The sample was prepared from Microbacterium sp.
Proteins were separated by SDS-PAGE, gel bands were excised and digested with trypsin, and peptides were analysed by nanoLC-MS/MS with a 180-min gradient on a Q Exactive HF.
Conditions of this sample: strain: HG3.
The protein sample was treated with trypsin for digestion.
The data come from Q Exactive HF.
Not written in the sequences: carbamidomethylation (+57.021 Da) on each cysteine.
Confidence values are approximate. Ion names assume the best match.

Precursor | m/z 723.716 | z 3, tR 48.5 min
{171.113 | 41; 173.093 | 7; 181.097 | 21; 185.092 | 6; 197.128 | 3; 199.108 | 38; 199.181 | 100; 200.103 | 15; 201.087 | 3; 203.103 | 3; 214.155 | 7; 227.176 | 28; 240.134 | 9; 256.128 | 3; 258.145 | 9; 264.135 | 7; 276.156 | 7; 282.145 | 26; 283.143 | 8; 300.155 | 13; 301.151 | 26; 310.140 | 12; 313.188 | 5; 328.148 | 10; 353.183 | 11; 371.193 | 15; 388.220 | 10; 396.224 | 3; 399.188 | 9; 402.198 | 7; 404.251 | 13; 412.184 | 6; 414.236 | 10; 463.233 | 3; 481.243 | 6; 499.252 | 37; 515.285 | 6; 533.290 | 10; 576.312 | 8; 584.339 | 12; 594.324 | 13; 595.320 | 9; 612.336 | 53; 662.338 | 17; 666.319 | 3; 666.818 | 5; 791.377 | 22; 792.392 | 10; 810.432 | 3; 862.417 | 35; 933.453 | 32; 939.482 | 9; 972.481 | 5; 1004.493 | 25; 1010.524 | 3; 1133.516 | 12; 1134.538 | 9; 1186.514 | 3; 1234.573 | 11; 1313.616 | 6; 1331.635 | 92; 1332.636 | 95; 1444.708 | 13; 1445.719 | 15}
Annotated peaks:
276.16,y2+ +EK
404.25,y3+ +K
533.29,y4+ +E
662.34,y5+ +E
791.38,y6+ +E
862.42,y7+ +A
933.45,y8+ +A
1004.49,y9+ +A
1133.52,y10+ +E
1234.57,y11+ +T
1331.64,y12+ +P
666.32,y12++
1444.71,y13+ +L
227.18,b2+ +IL
258.15,y2-H2O+
515.29,y4-H2O+
1313.62,y12-H2O+
199.18,a2+
171.11,int. PT-CO
173.09,int. TA
181.10,int. PT-H2O
185.09,int. TT-H2O
199.11,int. PT
200.10,int. AQ
201.09,int. EA
203.10,int. TT
282.15,int. PTT-H2O
300.16,int. PTT
301.15,int. TAQ
310.14,int. PTE-H2O
313.19,int. AQL
328.15,int. PTE
371.19,int. PTTA
399.19,int. PTEA
402.20,int. TTAQ
414.24,int. TAQL
499.25,int. PTTAQ
612.34,int. PTTAQL
666.82,y12++ isotope
1332.64,y12+ isotope
1445.72,y13+ isotope
Shortlist:
1. ILPTTAQLPTEAAAEEEKEK 0.99
PTMs: none
Calculated mass: 2168.1212 Da
Matched intensity: 85%
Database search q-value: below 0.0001
Observed mass: 2168.126 Da
Stretches of unproven order: P3-Q7, E19-K20